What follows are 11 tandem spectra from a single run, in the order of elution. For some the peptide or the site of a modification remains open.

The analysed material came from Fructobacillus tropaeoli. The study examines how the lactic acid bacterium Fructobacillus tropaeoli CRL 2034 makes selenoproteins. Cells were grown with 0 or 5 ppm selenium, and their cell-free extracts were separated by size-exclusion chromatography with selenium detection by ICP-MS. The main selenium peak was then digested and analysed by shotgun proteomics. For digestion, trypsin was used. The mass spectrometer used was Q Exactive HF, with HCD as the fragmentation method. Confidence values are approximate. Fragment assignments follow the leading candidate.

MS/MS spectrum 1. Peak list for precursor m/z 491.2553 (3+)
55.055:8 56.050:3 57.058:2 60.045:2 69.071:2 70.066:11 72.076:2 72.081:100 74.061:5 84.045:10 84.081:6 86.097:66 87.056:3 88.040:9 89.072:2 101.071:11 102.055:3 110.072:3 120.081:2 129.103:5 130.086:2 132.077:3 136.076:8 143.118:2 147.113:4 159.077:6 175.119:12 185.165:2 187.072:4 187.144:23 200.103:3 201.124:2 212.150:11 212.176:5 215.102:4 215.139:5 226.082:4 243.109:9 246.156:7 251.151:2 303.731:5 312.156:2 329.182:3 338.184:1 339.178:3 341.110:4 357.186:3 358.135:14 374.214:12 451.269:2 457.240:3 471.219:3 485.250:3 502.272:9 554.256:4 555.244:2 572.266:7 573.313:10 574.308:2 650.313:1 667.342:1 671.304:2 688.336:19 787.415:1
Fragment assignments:
ion	m/z
immonium V	72.081
a1+	74.061
immonium Q-NH3	84.045
immonium L/I	86.097
immonium N	87.056
immonium D	88.040
immonium Q	101.071
internal-DA-CO	159.077
y1+	175.119
internal-DA	187.072
a2+	187.144
internal-AQ	200.103
internal-VD	215.102
b2+	215.139
internal-NQ	243.109
y2+	246.156
b3-NH3+	312.156
b3+	329.182
y3-NH3+	357.186
internal-NQD	358.135
y3+	374.214
b4+	457.240
internal-INQD	471.219
parent-H2O+++	485.250
y4+	502.272
b5-H2O+	554.256
b5-NH3+	555.244
b5+	572.266
y5+	573.313
b6-H2O+	667.342
y6-NH3+	671.304
y6+	688.336
Putative peptide: TINQDLVDAQQAR, high

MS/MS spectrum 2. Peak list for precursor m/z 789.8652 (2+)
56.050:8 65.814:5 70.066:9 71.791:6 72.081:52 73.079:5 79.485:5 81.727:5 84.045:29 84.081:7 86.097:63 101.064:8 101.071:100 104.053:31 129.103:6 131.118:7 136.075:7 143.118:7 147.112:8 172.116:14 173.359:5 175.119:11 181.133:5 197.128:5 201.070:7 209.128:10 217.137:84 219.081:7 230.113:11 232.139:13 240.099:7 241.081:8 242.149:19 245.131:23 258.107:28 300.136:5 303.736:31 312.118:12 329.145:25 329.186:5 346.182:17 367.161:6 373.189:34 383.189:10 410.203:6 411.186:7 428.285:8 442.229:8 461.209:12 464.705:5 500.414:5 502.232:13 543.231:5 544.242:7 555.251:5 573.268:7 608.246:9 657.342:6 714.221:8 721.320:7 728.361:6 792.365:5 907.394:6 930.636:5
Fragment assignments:
ion	m/z
immonium V	72.081
immonium E-H2O	84.045
immonium L/I	86.097
immonium Q	101.071
immonium M	104.053
y1+	175.119
a2+	217.137
internal-QE-CO	230.113
y2+	232.139
internal-QE-H2O	240.099
internal-LQ	242.149
b2+	245.131
internal-QE	258.107
internal-QEA	329.145
y3+	346.182
b3+	373.189
internal-LQEA	442.229
y4+	461.209
b4+	502.232
y5-CH4SO+	544.242
b5+	573.268
y5+	608.246
y7+	792.365
y8+	907.394
Putative peptide: MLQEAVDALM[Oxidation]DNGR, high

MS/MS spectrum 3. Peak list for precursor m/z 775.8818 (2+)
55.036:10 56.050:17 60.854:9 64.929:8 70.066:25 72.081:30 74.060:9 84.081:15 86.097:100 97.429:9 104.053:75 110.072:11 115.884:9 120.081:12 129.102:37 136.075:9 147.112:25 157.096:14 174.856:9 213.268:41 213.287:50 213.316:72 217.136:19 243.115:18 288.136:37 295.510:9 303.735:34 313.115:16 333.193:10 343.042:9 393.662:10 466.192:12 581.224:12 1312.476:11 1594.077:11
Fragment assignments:
ion	m/z
immonium V	72.081
immonium T	74.060
immonium K-NH3	84.081
immonium L/I	86.097
immonium M	104.053
a2+	129.102
y1+	147.112
b2+	157.096
b3+	288.136
y4+	466.192
y5+	581.224
Putative peptide: GVMLTGGGALLDGM[Oxidation]DK, fairly high

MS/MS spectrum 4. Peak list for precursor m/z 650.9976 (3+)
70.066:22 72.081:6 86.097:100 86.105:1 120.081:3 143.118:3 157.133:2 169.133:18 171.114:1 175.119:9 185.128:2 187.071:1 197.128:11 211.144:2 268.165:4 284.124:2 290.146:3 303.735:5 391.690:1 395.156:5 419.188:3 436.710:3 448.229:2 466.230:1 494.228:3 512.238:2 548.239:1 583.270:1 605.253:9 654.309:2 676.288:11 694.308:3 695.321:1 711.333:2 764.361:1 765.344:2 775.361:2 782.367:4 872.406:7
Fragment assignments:
ion	m/z
immonium P	70.066
immonium V	72.081
immonium L/I	86.097
internal-VA-CO	143.118
internal-AL-CO	157.133
internal-PV-CO	169.133
internal-VA	171.114
y1+	175.119
internal-AL	185.128
internal-AD	187.071
internal-PV	197.128
internal-LP	211.144
internal-PVA	268.165
internal-PAD	284.124
y2+	290.146
b4-NH3+	395.156
y3+	419.188
y8++	436.710
b5-NH3+	494.228
internal-PADVE	512.238
internal-PADVEA	583.270
y5+	605.253
y6+	676.288
b7-NH3+	694.308
b7+	711.333
b8-H2O+	764.361
b8-NH3+	765.344
y7+	775.361
b8+	782.367
y8+	872.406
Putative peptide: QPADVEAALALPVAGEEDR, high

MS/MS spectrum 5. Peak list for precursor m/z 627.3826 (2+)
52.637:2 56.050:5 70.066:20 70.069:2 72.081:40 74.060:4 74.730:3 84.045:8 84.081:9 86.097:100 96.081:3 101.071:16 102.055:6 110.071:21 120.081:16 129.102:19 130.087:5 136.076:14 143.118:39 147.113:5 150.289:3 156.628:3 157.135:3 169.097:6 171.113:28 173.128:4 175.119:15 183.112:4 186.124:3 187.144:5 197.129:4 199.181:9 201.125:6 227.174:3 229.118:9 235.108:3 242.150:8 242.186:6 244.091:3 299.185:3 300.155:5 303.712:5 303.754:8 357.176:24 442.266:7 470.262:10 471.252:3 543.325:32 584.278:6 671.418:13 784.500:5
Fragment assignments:
ion	m/z
immonium P	70.066
immonium K-NH3	84.081
immonium L/I	86.097
a2+	143.118
internal-PA	169.097
b2+	171.113
internal-LS-CO	173.128
y1+	175.119
internal-LS-H2O	183.112
internal-IL-CO	199.181
internal-LS	201.125
internal-IL	227.174
internal-DI	229.118
b3+	242.150
internal-LK	242.186
internal-LAD	300.155
b4+	357.176
a5+	442.266
b5+	470.262
y5+	543.325
y6+	671.418
y7+	784.500
Putative peptide: GLADILKPALSR, high

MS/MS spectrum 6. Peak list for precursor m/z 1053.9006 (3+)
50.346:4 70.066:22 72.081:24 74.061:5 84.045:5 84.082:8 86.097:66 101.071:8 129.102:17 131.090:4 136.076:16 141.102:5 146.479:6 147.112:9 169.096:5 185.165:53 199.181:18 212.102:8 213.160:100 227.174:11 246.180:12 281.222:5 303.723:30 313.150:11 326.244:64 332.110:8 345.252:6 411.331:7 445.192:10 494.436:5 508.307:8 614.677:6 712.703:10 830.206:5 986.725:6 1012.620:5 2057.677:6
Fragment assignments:
ion	m/z
immonium P	70.066
immonium V	72.081
y1++	74.061
immonium E-H2O	84.045
immonium K-NH3	84.082
immonium L/I	86.097
immonium Q	101.071
y1-H2O+	129.102
immonium Y	136.076
internal-PA-CO	141.102
y1+	147.112
internal-PA	169.096
a2+	185.165
internal-LI-CO	199.181
internal-PN	212.102
b2+	213.160
internal-LI	227.174
y2+	246.180
internal-PNT	313.150
b3+	326.244
internal-TDD	332.110
y3+	345.252
internal-ITDD	445.192
y4+	508.307
Putative peptide: LVLITDDLKPYPNTPASIQQTEVDYVVK, low

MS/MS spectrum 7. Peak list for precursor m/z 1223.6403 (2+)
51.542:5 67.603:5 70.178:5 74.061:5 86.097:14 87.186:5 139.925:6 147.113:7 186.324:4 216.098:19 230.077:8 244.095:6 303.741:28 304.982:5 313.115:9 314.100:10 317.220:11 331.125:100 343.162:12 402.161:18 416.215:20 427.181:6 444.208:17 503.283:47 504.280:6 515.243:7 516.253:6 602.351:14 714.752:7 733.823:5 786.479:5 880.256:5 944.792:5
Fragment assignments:
ion	m/z
a1+	74.061
immonium L/I	86.097
y1+	147.113
b2+	216.098
internal-ND	230.077
internal-AGD	244.095
b3-H2O+	313.115
b3-NH3+	314.100
y3+	317.220
b3+	331.125
internal-NDI	343.162
a4+	416.215
b4-NH3+	427.181
b4+	444.208
y5+	503.283
b5+	515.243
y6+	602.351
y8+	786.479
Putative peptide: TNDIAGDGTTTATVLTQAIVGEGLK, fairly high

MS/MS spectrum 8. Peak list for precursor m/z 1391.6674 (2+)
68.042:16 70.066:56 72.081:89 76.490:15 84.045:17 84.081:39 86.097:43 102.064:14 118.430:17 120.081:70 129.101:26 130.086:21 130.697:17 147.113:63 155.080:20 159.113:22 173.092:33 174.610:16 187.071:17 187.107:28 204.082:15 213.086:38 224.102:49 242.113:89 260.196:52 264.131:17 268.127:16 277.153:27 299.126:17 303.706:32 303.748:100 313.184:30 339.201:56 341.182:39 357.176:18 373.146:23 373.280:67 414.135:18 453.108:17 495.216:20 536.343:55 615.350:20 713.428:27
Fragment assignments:
ion	m/z
immonium P	70.066
immonium V	72.081
immonium E-H2O	84.045
immonium K-NH3	84.081
immonium L/I	86.097
immonium F	120.081
y1-H2O+	129.101
y1-NH3+	130.086
y1+	147.113
b2-H2O+	155.080
internal-SV-CO	159.113
b2+	173.092
internal-EG	187.071
internal-SV	187.107
internal-PD	213.086
b3-H2O+	242.113
y2+	260.196
internal-YL	277.153
internal-PLQ	339.201
b4-H2O+	341.182
y3+	373.280
y4+	536.343
internal-PLQYL	615.350
Putative peptide: ATSVGDEGGFAPDFANNEEPLQYLIK, low

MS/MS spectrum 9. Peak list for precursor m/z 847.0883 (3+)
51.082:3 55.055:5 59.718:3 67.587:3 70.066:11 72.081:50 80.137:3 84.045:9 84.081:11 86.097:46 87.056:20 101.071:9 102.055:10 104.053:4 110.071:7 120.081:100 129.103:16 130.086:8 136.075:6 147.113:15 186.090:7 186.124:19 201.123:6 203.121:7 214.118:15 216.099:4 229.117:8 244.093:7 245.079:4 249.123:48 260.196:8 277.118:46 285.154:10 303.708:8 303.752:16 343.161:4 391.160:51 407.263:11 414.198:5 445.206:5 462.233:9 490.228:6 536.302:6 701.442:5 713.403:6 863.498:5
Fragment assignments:
ion	m/z
immonium V	72.081
immonium E-H2O	84.045
immonium K-NH3	84.081
immonium L/I	86.097
immonium N	87.056
immonium E	102.055
immonium F	120.081
y1-H2O+	129.103
y1-NH3+	130.086
y1+	147.113
internal-NV-CO	186.124
internal-VE-CO	201.123
internal-NV	214.118
internal-AGS	216.099
internal-VE	229.117
internal-EN	244.093
a2+	249.123
y2+	260.196
b2+	277.118
internal-NVA	285.154
internal-ENV	343.161
b3+	391.160
y3+	407.263
internal-ENVA	414.198
a4+	462.233
b4+	490.228
y4+	536.302
Putative peptide: FENVAGSDEEKEELVEVVEFLK, fairly high

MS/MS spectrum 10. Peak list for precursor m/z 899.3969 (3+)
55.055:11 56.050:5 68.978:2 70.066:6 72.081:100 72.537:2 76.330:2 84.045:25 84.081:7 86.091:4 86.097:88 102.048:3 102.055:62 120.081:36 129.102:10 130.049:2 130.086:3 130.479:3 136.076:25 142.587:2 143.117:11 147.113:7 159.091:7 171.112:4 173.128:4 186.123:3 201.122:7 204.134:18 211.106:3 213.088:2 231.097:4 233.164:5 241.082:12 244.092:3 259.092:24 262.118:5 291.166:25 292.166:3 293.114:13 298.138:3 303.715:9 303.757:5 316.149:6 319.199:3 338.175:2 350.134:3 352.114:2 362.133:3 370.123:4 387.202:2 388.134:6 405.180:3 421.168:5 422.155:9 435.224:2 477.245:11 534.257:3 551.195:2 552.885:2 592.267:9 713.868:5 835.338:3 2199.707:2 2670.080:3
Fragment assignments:
ion	m/z
immonium V	72.081
immonium E-H2O	84.045
immonium K-NH3	84.081
immonium L/I	86.097
immonium E	102.055
immonium F	120.081
y1-H2O+	129.102
y1-NH3+	130.086
immonium Y	136.076
internal-GL-CO	143.117
y1+	147.113
immonium W	159.091
internal-GL	171.112
a2+	173.128
y2-H2O+	186.123
b2+	201.122
y2+	204.134
internal-EE-CO	231.097
internal-EE-H2O	241.082
internal-NE	244.092
internal-EE	259.092
internal-FN	262.118
y3+	291.166
internal-YE	293.114
b3-H2O+	298.138
b3+	316.149
internal-SDF	350.134
internal-EEE-H2O	370.123
internal-EEE	388.134
internal-SDFA	421.168
internal-YEE	422.155
y4+	477.245
b5+	534.257
internal-YEEE	551.195
y5+	592.267
Putative peptide: ISDFAM[Oxidation]DVYEEEVGLFNEDWSGK, fairly high

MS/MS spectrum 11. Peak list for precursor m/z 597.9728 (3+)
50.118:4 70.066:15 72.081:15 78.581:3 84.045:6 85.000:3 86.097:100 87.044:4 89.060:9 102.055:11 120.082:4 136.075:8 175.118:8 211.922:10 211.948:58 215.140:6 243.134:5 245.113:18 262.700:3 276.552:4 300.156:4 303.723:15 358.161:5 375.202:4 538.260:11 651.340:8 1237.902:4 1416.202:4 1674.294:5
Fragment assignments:
ion	m/z
immonium E-H2O	84.045
immonium L/I	86.097
immonium E	102.055
immonium Y	136.075
y1+	175.118
a2+	215.140
b2+	243.134
internal-DIA	300.156
b3+	358.161
y3+	375.202
y4+	538.260
y5+	651.340
Putative peptide: IEDIADELLELYAER, fairly high